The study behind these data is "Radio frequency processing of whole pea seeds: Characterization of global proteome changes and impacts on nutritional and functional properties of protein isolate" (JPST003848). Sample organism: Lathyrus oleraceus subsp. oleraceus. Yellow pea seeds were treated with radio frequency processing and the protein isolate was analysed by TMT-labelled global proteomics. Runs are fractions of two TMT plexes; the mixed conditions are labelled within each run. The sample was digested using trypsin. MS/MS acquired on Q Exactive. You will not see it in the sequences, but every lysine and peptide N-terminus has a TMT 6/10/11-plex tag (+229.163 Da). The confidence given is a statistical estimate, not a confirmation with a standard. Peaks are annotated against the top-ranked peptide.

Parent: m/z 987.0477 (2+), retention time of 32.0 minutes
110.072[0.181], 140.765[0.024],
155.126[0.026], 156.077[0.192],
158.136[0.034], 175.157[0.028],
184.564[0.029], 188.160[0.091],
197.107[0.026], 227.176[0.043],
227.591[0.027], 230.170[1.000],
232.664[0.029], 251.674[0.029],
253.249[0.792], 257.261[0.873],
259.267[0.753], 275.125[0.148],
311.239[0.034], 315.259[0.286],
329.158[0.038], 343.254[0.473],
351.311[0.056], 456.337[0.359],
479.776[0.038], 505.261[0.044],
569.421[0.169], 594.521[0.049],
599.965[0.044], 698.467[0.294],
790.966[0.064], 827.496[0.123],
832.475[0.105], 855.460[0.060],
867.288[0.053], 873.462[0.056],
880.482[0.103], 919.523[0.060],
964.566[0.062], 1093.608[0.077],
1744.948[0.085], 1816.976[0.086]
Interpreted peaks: 156.077 -> y1 +H | 880.482 -> y5 | 505.261 -> y6^2 +E | 343.254 -> b1 +I | 456.337 -> b2 +L | 569.421 -> b3 +L | 698.467 -> b4 +E | 964.566 -> b6 +EH | 1093.608 -> b7 +E | 275.125 -> y2-H2O | 832.475 -> b10-NH3^2 | 315.259 -> a1 | 110.072 -> immonium H | 230.170 -> cleaved tag
Putative peptide: ILLEEHEKETHH
Reliability: confident
Mods: only the fixed ones | Molecular formula: C82[13C]8H143N21[15N]2O26 | Calculated monoisotopic mass: 1972.0784 Da | Mass error: +1.3 ppm | Share of listed intensity explained: 49% | Peptide ends: one end was not made by the enzyme